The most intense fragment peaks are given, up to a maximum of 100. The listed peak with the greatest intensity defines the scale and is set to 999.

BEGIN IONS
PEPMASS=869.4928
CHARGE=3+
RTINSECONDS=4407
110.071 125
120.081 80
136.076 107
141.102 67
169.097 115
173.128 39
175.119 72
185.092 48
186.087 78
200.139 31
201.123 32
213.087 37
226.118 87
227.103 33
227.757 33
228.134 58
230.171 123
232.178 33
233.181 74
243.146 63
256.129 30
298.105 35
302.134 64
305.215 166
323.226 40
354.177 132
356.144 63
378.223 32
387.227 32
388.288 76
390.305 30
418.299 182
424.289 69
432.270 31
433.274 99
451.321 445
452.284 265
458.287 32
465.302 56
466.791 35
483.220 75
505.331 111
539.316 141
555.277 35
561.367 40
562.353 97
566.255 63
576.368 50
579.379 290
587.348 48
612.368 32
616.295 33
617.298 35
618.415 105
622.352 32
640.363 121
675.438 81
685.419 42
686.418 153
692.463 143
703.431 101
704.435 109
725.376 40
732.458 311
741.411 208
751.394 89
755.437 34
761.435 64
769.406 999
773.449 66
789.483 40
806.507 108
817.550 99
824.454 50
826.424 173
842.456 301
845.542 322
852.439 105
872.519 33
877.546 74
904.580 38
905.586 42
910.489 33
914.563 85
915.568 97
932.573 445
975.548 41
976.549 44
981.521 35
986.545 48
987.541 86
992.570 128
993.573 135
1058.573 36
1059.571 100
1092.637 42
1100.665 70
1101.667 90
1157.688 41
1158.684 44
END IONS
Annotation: 451.32 (y1+ +K[TMTpro]), 579.38 (y2+ +Q), 692.46 (y3+ +L), 806.51 (y4+ +N), 877.55 (y5+ +A), 992.57 (y6+ +D), 418.30 (b1+ +[TMTpro]-L), 505.33 (b2+ +S), 618.42 (b3+ +L), 675.44 (b4+ +G), 732.46 (b5+ +G), 845.54 (b6+ +I), 932.57 (b7+ +S), 1100.67 (b9+ +PA), 1157.69 (b10+ +G), 561.37 (y2-H2O+), 562.35 (y2-NH3+), 789.48 (y4-NH3+), 975.55 (y6-NH3+), 914.56 (b7-H2O+), 390.31 (a1+), 817.55 (a6+), 904.58 (a7+), 226.12 (int(PAG)), 228.13 (int(LGG)), 256.13 (int(SPA)), 354.18 (int(PAGQ)), 483.22 (int(PAGQE)), 305.22 (intact tag), 905.59 (a7+ iso1), 915.57 (b7-H2O+ iso1), 976.55 (y6-NH3+ iso1), 993.57 (y6+ iso1), 1101.67 (b9+ iso1), 1158.68 (b10+ iso1)
Match: [TMTpro]-LSLGGISPAGQETVDANLQK[TMTpro]
Confidence: 0.99
Modified residues: a TMTpro tag on the N-terminus and a TMTpro tag on K20
Chemical formula: C101[13C]14H194N26[15N]4O37
Calculated monoisotopic mass: 2605.4572 Da
Error: -0.3 ppm
Matched intensity: 43%
Source protein: Metaxin-3 (MTX3, Q5HYI7)
Location: 243-262
Precursor neutral mass: 2605.457 Da
Order not shown by the fragments: P8-A9, Q11-V14

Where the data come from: Organism of origin: Homo sapiens. Sample conditions: material: cells. Digestion protease: trypsin. Fragmented using HCD.